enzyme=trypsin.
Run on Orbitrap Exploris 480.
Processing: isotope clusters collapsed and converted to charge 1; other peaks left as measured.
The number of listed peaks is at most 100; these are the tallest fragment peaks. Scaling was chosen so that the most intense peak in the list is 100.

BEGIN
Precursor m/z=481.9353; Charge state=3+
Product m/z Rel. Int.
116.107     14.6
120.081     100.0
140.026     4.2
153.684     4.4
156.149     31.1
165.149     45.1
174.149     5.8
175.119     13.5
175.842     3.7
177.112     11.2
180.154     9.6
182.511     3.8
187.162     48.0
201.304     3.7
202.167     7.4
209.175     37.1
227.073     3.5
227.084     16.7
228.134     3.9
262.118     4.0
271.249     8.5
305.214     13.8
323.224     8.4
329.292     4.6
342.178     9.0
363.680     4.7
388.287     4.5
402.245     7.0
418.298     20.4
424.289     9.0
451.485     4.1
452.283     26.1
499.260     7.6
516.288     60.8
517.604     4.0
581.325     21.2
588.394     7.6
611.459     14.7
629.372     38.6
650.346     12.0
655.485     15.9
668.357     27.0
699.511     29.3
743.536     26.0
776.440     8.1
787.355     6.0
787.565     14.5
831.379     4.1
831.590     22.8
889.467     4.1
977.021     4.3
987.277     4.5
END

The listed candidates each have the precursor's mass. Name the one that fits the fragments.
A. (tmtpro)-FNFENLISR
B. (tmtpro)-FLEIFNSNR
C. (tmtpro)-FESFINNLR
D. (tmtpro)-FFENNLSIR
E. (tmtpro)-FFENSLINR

C fits best. b and y ions with a match: 2 for A, 2 for B, 8 for C, 2 for D and 3 for E.

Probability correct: 0.99
Annotation:
y1 175.12
y3 402.25
y4 516.29
y5 629.37
y6 776.44
b1 452.28
b2 581.33
b3 668.36
y4-NH3 499.26
b3-H2O 650.35
a1 424.29
int IN 228.13
int INN 342.18
Imm-F 120.08
cleaved tag 305.21